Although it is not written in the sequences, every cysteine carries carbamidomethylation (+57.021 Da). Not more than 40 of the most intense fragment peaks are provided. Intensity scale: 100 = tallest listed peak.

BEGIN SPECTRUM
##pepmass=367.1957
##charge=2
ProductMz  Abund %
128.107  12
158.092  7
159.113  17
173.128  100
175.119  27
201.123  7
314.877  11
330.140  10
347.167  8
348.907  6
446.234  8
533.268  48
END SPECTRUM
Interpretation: SISVGDR (98%)
PTMs: none; Formula: C29H52N10O12; Calculated monoisotopic mass: 732.3766 Da; Intensity explained: 82%; Bonds covered: 4 of 6; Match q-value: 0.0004; Precursor neutral mass: 732.377 Da; Peptide ends: one end was not made by the enzyme
Peaks accounted for:
y1+ 175.119
y3+ 347.167
y4+ 446.234
y5+ 533.268
b2+ 201.123
y1-NH3+ 158.092
y3-NH3+ 330.140
a2+ 173.128

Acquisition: Species sampled: Rattus norvegicus. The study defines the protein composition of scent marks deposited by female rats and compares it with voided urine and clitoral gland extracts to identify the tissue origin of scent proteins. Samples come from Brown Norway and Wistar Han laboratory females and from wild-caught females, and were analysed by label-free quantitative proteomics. Sample conditions: method: nanoLC-MS/MS, data-dependent acquisition, label-free. Cleavage enzyme: trypsin.